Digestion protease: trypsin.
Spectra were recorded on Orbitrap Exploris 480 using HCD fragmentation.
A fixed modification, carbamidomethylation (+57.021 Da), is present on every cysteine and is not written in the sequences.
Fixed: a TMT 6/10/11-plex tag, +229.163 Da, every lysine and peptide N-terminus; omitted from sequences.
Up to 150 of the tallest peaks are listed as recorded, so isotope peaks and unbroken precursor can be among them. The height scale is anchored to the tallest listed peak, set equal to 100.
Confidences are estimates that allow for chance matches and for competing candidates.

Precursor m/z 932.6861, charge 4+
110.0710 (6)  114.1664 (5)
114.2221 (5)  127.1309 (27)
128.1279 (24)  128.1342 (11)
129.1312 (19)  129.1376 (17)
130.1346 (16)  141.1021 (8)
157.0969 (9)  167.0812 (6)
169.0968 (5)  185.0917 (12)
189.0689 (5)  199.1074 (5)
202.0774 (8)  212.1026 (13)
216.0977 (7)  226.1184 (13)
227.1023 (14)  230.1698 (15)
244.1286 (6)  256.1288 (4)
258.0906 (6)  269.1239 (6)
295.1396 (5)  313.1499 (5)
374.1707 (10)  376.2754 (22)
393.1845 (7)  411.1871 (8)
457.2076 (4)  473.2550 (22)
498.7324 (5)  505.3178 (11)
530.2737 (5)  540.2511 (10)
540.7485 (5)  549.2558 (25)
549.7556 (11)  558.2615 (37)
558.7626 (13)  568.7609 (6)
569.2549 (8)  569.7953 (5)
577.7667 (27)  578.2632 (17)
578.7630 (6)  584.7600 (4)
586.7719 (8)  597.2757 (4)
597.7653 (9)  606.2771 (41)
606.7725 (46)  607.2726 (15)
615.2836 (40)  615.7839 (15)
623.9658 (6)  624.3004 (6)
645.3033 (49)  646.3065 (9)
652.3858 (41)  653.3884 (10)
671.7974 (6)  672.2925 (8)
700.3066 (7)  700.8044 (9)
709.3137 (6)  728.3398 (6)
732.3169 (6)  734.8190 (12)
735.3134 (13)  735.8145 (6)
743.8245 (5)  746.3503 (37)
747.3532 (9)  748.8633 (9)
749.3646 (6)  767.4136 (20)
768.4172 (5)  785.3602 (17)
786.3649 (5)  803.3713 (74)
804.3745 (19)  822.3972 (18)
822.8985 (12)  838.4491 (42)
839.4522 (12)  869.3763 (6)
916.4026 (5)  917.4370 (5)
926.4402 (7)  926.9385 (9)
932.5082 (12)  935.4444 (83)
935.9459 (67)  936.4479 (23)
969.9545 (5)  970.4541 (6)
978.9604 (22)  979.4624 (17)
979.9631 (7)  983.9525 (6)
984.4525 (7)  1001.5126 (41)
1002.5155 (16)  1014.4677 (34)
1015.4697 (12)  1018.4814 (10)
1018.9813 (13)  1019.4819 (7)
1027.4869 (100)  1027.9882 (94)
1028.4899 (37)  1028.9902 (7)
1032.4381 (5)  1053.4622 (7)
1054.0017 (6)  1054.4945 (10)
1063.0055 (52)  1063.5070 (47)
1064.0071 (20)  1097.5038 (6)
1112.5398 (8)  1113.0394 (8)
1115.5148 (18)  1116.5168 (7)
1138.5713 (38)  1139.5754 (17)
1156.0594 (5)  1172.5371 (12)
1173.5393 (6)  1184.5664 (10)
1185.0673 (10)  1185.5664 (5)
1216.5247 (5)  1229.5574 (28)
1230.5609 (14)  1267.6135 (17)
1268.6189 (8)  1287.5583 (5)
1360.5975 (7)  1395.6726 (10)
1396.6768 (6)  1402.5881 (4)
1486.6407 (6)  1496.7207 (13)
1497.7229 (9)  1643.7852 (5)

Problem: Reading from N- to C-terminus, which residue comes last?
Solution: Lysine, written K.

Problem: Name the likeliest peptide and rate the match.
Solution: AGN[+0.9840]GDTGPNTGGMGSVAPSPEFTQEHYADFEK
Match probability: 0.95
Alternatives: n/a

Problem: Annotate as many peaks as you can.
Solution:
imm. H 110.0710
reporter 127.1309
reporter 128.1279
reporter 128.1342
reporter 129.1312
reporter 129.1376
reporter 130.1346
int(AP-28) 141.1021
int(PS-28) 157.0969
int(PS-18) 167.0812
int(AP) 169.0968
int(PS) 185.0917
int(GM) 189.0689
int(PE-28) 199.1074
int(PN) 212.1026
int(NT) 216.0977
int(GSV-18) 226.1184
int(PE) 227.1023
whole tag 230.1698
int(GSV) 244.1286
int(TGP) 256.1288
int(GPN) 269.1239
int(PNT-18) 295.1396
int(PNT) 313.1499
int(PEF) 374.1707
y1 376.2754
int(PSPE) 411.1871
b3 473.2550
y2 505.3178
b4 530.2737
y13(3+) 623.9658
y13(3+) 13C 624.3004
b5 645.3033
b5 13C 646.3065
y3 652.3858
y3 13C 653.3884
b6-18 728.3398
int(PEFTQE) 732.3169
b6 746.3503
b6 13C 747.3532
y10(2+) 748.8633
y10(2+) 13C 749.3646
y4 767.4136
y4 13C 768.4172
b7-18 785.3602
b7-18 13C 786.3649
b7 803.3713
b7 13C 804.3745
y11(2+) 822.3972
y11(2+) 13C 822.8985
y5 838.4491
y5 13C 839.4522
y13-18(2+) 926.4402
y13-17(2+) 926.9385
y13(2+) 935.4444
y13(2+) 13C 935.9459
y13(2+) 13C2 936.4479
y14-18(2+) 969.9545
y14-18(2+) 13C 970.4541
y14(2+) 978.9604
y14(2+) 13C 979.4624
y14(2+) 13C2 979.9631
y6 1001.5126
y6 13C 1002.5155
b9 1014.4677
b9 13C 1015.4697
y15-18(2+) 1018.4814
y15-18(2+) 13C 1018.9813
y15-18(2+) 13C2 1019.4819
y15(2+) 1027.4869
y15(2+) 13C 1027.9882
y15(2+) 13C2 1028.4899
y15(2+) 13C3 1028.9902
y16-18(2+) 1054.0017
y16-17(2+) 1054.4945
y16(2+) 1063.0055
y16(2+) 13C 1063.5070
y16(2+) 13C2 1064.0071
b10-18 1097.5038
y17(2+) 1112.5398
y17(2+) 13C 1113.0394
b10 1115.5148
b10 13C 1116.5168
y7 1138.5713
y7 13C 1139.5754
y18(2+) 1156.0594
b11 1172.5371
b11 13C 1173.5393
y19(2+) 1184.5664
y19(2+) 13C 1185.0673
y19(2+) 13C2 1185.5664
b12 1229.5574
b12 13C 1230.5609
y8 1267.6135
y8 13C 1268.6189
b13 1360.5975
y9 1395.6726
y9 13C 1396.6768
b15-18 1486.6407
y10 1496.7207
y10 13C 1497.7229
y11 1643.7852

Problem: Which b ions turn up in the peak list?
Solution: b3, b4, b5, b6, b7, b9, b10, b11, b12 and b13.

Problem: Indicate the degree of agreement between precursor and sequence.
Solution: The theoretical value, m/z 932.6860, yields a relative error of +0.1 ppm.